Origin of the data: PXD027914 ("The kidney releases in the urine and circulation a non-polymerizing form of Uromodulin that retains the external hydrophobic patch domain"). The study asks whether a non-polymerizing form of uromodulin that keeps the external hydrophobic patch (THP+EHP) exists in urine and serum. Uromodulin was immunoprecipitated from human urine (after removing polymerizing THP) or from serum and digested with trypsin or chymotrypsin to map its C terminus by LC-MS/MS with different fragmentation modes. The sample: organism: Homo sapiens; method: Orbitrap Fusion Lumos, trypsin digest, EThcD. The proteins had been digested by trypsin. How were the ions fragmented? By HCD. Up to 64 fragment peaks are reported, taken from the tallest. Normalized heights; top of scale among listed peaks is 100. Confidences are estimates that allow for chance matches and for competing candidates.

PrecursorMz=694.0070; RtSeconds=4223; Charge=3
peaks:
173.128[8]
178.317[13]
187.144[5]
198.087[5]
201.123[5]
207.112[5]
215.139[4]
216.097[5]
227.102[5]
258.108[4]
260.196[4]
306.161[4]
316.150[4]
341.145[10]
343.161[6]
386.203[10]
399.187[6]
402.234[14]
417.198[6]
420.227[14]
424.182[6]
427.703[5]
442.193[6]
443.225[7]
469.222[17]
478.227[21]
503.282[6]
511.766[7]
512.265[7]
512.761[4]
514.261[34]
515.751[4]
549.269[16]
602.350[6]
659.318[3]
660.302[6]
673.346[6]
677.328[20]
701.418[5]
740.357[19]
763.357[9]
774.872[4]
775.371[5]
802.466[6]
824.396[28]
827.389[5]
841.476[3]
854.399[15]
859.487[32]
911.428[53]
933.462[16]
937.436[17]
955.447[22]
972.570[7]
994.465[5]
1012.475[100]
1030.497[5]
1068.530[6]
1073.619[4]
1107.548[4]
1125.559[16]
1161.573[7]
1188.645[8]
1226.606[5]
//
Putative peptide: GAKGEAPENTLTSFQEC(cam)LK
Estimated confidence: firm, 99%
Error: +2.4 ppm; Matched intensity: 69%; Cleavages seen: 13 of 18; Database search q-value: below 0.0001; Residues the ladder does not order: G1-E5, L18-K19
Peak assignments: 187.144 [internal TL-CO], 198.087 [internal NT-H2O], 215.139 [internal TL], 216.097 [internal NT], 227.102 [internal PE], 258.108 [internal QE], 260.196 [y2], 306.161 [b7^2], 341.145 [internal PEN], 386.203 [internal AKGE], 420.227 [y3], 427.703 [b9^2], 442.193 [internal PENT], 443.225 [b5], 469.222 [b10-H2O^2], 478.227 [b10^2], 514.261 [b6], 549.269 [y4], 659.318 [y5-H2O], 660.302 [y5-NH3], 677.328 [y5], 740.357 [b8], 774.872 [y13-H2O^2], 775.371 [y13-H2O^2 isotope], 824.396 [y6], 854.399 [b9], 911.428 [y7], 937.436 [b10-H2O], 955.447 [b10], 994.465 [y8-H2O], 1012.475 [y8], 1068.530 [b11], 1107.548 [y9-H2O], 1125.559 [y9], 1226.606 [y10]